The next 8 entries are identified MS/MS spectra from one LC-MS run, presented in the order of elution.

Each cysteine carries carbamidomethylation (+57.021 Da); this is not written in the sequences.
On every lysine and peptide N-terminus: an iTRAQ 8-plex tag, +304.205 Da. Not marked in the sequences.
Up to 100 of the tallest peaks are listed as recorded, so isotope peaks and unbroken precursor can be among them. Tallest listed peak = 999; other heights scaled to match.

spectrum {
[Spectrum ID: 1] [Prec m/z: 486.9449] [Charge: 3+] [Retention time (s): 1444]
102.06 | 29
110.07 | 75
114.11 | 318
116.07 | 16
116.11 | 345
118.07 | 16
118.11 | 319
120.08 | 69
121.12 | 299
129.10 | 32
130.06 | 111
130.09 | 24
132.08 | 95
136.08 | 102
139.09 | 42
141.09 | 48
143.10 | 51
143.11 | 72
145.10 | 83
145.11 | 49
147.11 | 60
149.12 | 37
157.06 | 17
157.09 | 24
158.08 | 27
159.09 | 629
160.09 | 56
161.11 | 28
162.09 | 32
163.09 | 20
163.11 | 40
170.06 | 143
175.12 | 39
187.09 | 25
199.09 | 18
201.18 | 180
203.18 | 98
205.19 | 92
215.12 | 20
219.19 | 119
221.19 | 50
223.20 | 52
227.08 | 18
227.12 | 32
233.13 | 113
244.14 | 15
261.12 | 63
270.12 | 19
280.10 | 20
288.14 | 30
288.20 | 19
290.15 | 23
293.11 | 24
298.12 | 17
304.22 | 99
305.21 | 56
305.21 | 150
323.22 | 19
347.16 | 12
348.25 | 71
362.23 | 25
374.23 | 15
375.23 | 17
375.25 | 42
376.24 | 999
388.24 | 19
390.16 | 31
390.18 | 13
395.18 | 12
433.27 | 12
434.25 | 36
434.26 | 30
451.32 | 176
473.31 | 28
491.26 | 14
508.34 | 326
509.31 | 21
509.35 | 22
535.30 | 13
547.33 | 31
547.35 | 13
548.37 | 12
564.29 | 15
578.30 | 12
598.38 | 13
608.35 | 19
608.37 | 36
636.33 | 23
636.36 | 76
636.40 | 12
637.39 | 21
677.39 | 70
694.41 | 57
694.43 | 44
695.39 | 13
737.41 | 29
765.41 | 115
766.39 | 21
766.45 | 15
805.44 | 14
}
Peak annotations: 451.32 is y1 | 508.34 is y2 | 694.41 is y3 | 376.24 is b1 | 473.31 is b2 | 636.36 is b3 | 765.41 is b4 | 677.39 is y3-NH3 | 805.44 is y4-H2O | 348.25 is a1 | 608.37 is a3 | 737.41 is a4 | 233.13 is PY-CO internal | 261.12 is PY internal | 293.11 is YE internal | 390.16 is PYE internal | 102.06 is E immonium | 136.08 is Y immonium | 159.09 is W immonium | 305.21 is tag ion | 114.11 is tag reporter | 116.11 is tag reporter | 118.11 is tag reporter | 121.12 is tag reporter | 160.09 is W immonium isotope
Shortlist:
  APYEWGK | 99%

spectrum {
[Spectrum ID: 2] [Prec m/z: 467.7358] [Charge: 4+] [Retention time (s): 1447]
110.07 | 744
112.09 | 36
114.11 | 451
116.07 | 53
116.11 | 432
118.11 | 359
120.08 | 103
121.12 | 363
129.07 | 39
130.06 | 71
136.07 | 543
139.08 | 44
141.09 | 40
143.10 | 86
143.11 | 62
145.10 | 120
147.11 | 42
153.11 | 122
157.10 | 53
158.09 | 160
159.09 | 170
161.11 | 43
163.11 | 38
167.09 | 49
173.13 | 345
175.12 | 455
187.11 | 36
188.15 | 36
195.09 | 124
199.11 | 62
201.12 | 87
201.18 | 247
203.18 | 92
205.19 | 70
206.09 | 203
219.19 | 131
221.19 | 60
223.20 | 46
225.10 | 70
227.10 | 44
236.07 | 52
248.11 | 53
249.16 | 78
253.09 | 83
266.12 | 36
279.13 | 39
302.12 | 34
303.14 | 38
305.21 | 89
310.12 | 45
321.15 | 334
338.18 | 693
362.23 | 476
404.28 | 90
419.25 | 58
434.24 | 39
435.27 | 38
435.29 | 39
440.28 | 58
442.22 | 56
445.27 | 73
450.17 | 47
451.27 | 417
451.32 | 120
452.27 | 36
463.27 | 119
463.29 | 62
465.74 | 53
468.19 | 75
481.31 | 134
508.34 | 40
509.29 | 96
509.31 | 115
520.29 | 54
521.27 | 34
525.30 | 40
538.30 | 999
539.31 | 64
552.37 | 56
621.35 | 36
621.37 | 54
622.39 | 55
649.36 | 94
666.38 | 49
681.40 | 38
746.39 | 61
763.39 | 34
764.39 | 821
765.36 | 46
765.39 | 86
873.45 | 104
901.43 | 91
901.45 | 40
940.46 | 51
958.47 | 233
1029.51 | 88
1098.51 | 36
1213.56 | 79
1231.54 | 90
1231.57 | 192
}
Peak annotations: 175.12 is y1 | 338.18 is y2 | 451.27 is y3 | 538.30 is y4 | 362.23 is b1 | 649.36 is b3 | 764.39 is b4 | 901.45 is b5 | 958.47 is b6 | 1029.51 is b7 | 1231.57 is b9 | 158.09 is y1-NH3 | 321.15 is y2-NH3 | 434.24 is y3-NH3 | 520.29 is y4-H2O | 521.27 is y4-NH3 | 442.22 is b5-H2O++ | 940.46 is b6-H2O | 1213.56 is b9-H2O | 873.45 is a5 | 129.07 is GA internal | 167.09 is HG-CO internal | 173.13 is SL-CO internal | 187.11 is VS internal | 195.09 is HG internal | 201.12 is SL internal | 225.10 is DH-CO internal | 253.09 is DH internal | 310.12 is DHG internal | 110.07 is H immonium | 112.09 is R-NH3 immonium | 136.07 is Y immonium | 159.09 is W immonium | 305.21 is tag ion | 114.11 is tag reporter | 116.11 is tag reporter | 118.11 is tag reporter | 121.12 is tag reporter | 452.27 is y3 isotope | 765.39 is b4 isotope
Shortlist:
  GTWDHGASDVSLYR | 99%

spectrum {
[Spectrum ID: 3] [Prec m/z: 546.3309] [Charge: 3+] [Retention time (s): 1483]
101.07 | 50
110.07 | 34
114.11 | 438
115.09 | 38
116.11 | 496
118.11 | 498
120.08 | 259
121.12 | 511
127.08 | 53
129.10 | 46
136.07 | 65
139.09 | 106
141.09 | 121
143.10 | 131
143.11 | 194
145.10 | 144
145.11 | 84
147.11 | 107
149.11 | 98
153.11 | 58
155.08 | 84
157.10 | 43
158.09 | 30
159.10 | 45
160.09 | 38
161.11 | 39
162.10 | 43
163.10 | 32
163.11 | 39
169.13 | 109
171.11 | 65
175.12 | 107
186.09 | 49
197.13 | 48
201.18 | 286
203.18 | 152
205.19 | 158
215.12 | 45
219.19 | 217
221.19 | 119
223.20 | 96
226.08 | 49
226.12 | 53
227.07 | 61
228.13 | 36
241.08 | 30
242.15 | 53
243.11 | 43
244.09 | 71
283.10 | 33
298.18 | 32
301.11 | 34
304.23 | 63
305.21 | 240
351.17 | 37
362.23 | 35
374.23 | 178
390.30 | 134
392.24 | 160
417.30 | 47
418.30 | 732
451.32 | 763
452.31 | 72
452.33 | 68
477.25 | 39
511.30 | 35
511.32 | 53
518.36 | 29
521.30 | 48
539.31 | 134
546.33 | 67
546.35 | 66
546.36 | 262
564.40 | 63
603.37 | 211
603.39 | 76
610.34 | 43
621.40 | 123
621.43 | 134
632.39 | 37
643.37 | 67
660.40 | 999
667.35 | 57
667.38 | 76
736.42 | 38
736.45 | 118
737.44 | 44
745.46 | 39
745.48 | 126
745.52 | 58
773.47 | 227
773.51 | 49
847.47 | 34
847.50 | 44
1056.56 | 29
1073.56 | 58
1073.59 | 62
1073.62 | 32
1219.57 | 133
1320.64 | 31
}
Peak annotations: 451.32 is y1 | 564.40 is y2 | 621.43 is y3 | 736.45 is y4 | 610.34 is y9++ | 418.30 is b1 | 603.37 is b3 | 660.40 is b4 | 773.47 is b5 | 1073.59 is b8 | 847.47 is y5-NH3 | 1073.62 is y8-H2O | 643.37 is b4-NH3 | 1056.56 is b8-NH3 | 390.30 is a1 | 518.36 is a2 | 745.48 is a5 | 228.13 is GGL internal | 243.11 is QGG internal | 301.11 is QDG internal | 101.07 is Q immonium | 305.21 is tag ion | 114.11 is tag reporter | 116.11 is tag reporter | 118.11 is tag reporter | 121.12 is tag reporter
Shortlist:
  IQGGLQDGLK | 99%

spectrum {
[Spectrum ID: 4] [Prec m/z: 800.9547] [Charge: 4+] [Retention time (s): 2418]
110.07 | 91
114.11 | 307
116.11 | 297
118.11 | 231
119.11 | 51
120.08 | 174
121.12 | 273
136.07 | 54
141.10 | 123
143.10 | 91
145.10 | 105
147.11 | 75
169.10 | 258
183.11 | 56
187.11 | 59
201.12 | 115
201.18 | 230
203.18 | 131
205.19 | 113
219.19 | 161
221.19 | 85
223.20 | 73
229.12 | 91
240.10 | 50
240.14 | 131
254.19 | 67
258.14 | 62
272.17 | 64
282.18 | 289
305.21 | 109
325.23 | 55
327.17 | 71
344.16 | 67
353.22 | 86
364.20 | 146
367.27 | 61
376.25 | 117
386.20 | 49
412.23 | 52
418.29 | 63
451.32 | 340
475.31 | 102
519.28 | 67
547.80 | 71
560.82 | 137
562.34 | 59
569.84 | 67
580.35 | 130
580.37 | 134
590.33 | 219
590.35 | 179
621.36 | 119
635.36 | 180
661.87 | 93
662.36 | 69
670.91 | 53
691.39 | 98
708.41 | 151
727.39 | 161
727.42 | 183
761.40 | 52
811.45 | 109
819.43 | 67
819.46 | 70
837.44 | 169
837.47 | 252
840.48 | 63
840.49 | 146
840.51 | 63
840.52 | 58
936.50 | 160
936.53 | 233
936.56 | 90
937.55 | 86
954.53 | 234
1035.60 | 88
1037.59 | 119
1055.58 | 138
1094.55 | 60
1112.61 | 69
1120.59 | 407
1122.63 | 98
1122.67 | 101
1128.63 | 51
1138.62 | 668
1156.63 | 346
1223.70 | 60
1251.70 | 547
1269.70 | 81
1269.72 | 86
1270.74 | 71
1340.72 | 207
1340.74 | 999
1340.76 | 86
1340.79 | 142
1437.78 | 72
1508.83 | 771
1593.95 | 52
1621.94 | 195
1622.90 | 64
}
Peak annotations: 451.32 is y1 | 580.35 is y2 | 708.41 is y3 | 837.47 is y4 | 936.53 is y5 | 1035.60 is y6 | 1122.63 is y7 | 376.25 is b1 | 475.31 is b2 | 590.35 is b3 | 727.39 is b4 | 364.20 is b4++ | 840.49 is b5 | 954.53 is b6 | 1055.58 is b7 | 1156.63 is b8 | 1269.70 is b9 | 635.36 is b9++ | 1340.76 is b10 | 1437.78 is b11 | 1508.83 is b12 | 1621.94 is b13 | 811.45 is b13++ | 691.39 is y3-NH3 | 819.46 is y4-H2O | 1037.59 is b7-H2O | 519.28 is b7-H2O++ | 1138.62 is b8-H2O | 1251.70 is b9-H2O | 661.87 is b10-H2O++ | 662.36 is b10-NH3++ | 562.34 is a3 | 1128.63 is a8 | 141.10 is AP-CO internal | 169.10 is AP internal | 183.11 is IS-H2O internal | 187.11 is SV internal | 201.12 is IS internal | 229.12 is VE internal | 240.14 is APA internal | 282.18 is IAP internal | 353.22 is IAPA internal | 110.07 is H immonium | 305.21 is tag ion | 114.11 is tag reporter | 116.11 is tag reporter | 118.11 is tag reporter | 119.11 is tag reporter | 121.12 is tag reporter
Shortlist:
  AVDHINTTIAPALISSGLSVVEQEK | 99%

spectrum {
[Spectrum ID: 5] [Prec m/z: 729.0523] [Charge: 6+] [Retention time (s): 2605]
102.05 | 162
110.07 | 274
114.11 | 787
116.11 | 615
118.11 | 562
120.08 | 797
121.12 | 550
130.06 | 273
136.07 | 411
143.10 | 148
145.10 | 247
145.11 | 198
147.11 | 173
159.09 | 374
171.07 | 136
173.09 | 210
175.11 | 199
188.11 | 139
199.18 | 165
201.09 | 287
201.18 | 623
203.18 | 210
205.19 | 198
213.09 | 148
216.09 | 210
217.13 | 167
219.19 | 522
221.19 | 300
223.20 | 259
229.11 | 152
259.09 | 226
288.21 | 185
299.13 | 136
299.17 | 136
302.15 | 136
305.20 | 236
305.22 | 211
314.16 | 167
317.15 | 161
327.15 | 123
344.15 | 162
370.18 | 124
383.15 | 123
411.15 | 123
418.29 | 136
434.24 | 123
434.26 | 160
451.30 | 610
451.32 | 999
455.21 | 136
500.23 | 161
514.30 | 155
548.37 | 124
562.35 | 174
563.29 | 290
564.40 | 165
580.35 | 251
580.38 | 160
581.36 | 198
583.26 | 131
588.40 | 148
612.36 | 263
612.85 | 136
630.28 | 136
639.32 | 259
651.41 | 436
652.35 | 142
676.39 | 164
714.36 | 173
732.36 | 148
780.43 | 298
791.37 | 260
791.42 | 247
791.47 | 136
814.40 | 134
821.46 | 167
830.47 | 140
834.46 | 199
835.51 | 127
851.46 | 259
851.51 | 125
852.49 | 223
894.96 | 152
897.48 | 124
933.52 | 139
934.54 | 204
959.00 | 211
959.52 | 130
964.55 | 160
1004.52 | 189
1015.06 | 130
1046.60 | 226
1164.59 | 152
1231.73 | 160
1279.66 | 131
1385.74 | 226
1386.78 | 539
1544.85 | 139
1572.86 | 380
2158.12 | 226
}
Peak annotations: 451.32 is y1 | 580.35 is y2 | 651.41 is y3 | 780.43 is y4 | 964.55 is y6 | 897.48 is y14++ | 434.26 is b1 | 563.29 is b2 | 676.39 is b3 | 791.42 is b4 | 612.36 is b5++ | 1386.78 is b6 | 1572.86 is b7 | 1015.06 is b11++ | 2158.12 is b12 | 562.35 is y2-H2O | 834.46 is y5-NH3 | 821.46 is b8-H2O++ | 1279.66 is b16-H2O++ | 1385.74 is b18-H2O++ | 317.15 is TSQ internal | 102.05 is E immonium | 136.07 is Y immonium | 159.09 is W immonium | 305.22 is tag ion | 114.11 is tag reporter | 116.11 is tag reporter | 118.11 is tag reporter | 121.12 is tag reporter | 581.36 is y2 isotope
Shortlist:
  EELDKYWSQQIEESTTVITSQTAEIAEAEK | 99%

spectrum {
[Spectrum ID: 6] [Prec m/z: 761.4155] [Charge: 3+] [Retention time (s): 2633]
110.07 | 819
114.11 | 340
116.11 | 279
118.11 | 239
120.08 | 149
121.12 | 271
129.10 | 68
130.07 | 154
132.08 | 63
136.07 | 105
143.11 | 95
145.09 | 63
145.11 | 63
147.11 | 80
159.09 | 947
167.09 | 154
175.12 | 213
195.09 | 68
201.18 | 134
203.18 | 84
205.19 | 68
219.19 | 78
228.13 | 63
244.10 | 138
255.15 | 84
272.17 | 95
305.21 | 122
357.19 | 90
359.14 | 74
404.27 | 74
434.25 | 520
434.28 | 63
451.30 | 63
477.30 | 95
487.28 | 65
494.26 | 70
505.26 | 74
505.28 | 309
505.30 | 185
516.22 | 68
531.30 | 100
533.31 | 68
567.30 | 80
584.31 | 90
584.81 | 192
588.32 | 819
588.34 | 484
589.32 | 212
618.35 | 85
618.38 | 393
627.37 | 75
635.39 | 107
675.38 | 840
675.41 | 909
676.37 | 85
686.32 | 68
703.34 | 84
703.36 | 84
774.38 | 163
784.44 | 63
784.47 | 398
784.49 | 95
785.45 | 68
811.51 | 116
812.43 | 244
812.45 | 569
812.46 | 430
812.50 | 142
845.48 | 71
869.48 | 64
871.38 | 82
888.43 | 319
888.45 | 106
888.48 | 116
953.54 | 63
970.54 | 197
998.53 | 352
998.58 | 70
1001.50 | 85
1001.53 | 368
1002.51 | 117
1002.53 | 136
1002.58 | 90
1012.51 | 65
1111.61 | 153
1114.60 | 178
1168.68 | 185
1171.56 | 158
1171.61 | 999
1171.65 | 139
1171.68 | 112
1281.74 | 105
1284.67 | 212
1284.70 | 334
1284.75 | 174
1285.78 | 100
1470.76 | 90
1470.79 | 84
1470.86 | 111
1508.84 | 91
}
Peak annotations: 175.12 is y1 | 531.30 is y4 | 588.32 is y5 | 703.36 is y6 | 774.38 is y7 | 888.43 is y8 | 1001.53 is y9 | 1114.60 is y10 | 1171.61 is y11 | 1284.70 is y12 | 1470.79 is y13 | 434.25 is b1 | 505.28 is b2 | 618.38 is b3 | 675.41 is b4 | 812.46 is b5 | 998.53 is b6 | 1111.61 is b7 | 584.81 is b8++ | 1281.74 is b9 | 1508.84 is b11 | 686.32 is y6-NH3 | 487.28 is b2-H2O | 477.30 is a2 | 970.54 is a6 | 167.09 is GH-CO internal | 195.09 is GH internal | 110.07 is H immonium | 159.09 is W immonium | 114.11 is tag reporter | 116.11 is tag reporter | 118.11 is tag reporter | 121.12 is tag reporter | 1002.53 is y9 isotope
Shortlist:
  EALGHWLGLLNADGWIGR | 99%

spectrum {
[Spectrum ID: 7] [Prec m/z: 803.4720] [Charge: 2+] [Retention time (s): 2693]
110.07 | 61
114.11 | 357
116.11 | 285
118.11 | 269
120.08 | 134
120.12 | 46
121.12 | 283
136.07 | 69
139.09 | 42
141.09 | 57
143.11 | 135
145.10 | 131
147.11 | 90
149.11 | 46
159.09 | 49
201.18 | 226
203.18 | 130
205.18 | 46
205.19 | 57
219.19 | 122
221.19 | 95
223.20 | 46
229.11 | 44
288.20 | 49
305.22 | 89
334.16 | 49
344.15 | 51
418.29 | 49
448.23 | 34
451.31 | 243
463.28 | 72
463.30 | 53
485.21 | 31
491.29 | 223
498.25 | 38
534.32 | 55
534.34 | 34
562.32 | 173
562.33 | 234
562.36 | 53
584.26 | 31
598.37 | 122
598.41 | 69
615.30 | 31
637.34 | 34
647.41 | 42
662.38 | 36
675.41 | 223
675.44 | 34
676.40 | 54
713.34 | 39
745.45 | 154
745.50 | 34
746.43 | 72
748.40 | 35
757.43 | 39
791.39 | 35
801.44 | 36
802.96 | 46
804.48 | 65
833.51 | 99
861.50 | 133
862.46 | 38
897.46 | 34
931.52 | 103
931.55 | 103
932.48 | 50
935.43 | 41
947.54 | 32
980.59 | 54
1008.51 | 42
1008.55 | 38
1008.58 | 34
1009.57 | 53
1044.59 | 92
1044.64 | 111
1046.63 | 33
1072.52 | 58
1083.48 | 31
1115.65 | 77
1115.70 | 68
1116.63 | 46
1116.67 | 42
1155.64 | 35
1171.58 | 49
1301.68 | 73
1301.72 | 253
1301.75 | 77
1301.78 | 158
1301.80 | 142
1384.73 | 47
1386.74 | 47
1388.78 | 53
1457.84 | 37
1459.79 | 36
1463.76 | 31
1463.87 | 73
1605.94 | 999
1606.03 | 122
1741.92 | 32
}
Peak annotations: 451.31 is y1 | 598.37 is y2 | 745.45 is y3 | 931.55 is y4 | 1115.65 is y6 | 491.29 is b1 | 562.33 is b2 | 675.41 is b3 | 861.50 is b4 | 1008.55 is b5 | 1155.64 is b6 | 463.30 is a1 | 647.41 is a3 | 1605.94 is precursor | 159.09 is W immonium | 114.11 is tag reporter | 116.11 is tag reporter | 118.11 is tag reporter | 120.12 is tag reporter | 121.12 is tag reporter
Shortlist:
  WALWFFK | 99%

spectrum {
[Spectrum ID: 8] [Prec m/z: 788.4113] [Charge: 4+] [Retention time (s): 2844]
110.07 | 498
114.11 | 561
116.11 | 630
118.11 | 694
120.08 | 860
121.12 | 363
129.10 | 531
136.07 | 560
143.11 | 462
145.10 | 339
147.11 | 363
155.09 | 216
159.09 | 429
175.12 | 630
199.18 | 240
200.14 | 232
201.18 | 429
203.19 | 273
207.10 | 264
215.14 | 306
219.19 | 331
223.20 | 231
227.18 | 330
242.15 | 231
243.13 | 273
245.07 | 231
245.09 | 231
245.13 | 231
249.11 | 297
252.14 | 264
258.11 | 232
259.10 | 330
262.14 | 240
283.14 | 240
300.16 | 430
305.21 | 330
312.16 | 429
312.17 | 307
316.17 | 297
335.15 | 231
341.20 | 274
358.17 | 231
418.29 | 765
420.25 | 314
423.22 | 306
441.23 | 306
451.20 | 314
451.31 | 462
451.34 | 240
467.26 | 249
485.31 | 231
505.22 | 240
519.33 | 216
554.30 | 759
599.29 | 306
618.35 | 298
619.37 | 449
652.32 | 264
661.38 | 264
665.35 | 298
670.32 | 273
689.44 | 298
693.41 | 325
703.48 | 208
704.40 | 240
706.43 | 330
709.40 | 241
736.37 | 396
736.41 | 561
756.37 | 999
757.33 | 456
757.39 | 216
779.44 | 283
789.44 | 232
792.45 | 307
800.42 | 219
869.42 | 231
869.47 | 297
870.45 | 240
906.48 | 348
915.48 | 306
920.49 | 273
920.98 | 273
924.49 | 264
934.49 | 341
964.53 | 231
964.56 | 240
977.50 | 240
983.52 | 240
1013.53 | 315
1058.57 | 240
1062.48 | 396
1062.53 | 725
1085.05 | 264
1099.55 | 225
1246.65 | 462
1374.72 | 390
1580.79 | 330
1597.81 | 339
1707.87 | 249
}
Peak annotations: 175.12 is y1 | 312.17 is y2 | 554.30 is y4 | 756.37 is y6 | 418.29 is b1 | 1062.53 is b7 | 1246.65 is b9 | 1374.72 is b10 | 920.49 is b14++ | 1085.05 is b17++ | 423.22 is y3-H2O | 964.53 is y8-H2O | 915.48 is b6-H2O | 1580.79 is b12-H2O | 110.07 is H immonium | 114.11 is tag reporter | 116.11 is tag reporter | 118.11 is tag reporter
Shortlist:
  LAEAEDELAQHSQLLTDLISDLEHR | 90%

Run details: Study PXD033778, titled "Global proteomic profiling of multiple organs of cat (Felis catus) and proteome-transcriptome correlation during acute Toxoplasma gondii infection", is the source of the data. The sample is from Felis catus. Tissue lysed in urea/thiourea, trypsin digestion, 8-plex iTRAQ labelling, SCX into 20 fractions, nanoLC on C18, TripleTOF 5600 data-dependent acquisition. Experimental condition: time: 7 days post-infection. Peptides were generated by digestion with trypsin. Recorded on TripleTOF 5600.